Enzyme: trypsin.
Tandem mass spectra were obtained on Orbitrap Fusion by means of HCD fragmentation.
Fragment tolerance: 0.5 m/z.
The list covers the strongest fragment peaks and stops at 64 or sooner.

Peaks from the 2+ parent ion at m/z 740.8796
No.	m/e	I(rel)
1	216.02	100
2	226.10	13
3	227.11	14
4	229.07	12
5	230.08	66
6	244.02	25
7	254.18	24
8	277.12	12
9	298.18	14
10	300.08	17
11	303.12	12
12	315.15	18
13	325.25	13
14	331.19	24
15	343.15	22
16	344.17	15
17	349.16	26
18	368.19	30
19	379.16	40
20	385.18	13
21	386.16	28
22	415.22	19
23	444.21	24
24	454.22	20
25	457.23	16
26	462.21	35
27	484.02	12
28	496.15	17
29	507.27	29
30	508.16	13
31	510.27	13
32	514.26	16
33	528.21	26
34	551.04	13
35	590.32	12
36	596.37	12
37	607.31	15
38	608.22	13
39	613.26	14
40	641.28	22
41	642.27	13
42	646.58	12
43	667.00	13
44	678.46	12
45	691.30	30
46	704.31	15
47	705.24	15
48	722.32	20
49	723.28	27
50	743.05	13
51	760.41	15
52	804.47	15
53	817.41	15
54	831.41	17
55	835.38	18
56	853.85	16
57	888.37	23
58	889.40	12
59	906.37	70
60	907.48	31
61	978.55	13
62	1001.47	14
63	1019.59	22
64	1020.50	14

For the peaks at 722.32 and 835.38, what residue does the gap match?
A difference of 113.06 is observed; it matches leucine or isoleucine (L/I), residue mass 113.08.

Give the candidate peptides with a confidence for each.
{"SQYLDDIAILTGAT": "99%"}

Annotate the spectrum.
| m/z | ion |
|---|---|
| 216.02 | b2 |
| 230.08 | y3-H2O |
| 331.19 | y4-H2O |
| 349.16 | y4 |
| 379.16 | b3 |
| 444.21 | y5-H2O |
| 462.21 | y5 |
| 590.32 | b5-NH3 |
| 607.31 | b5 |
| 704.31 | b6-H2O |
| 722.32 | b6 |
| 817.41 | b7-H2O |
| 835.38 | b7 |
| 888.37 | b8-H2O |
| 906.37 | b8 |
| 907.48 | b8 iso1 |
| 1001.47 | b9-H2O |
| 1019.59 | b9 |
| 1020.50 | b9 iso1 |

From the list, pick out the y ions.
y4 and y5.

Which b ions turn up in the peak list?
b2, b3, b5, b6, b7, b8 and b9.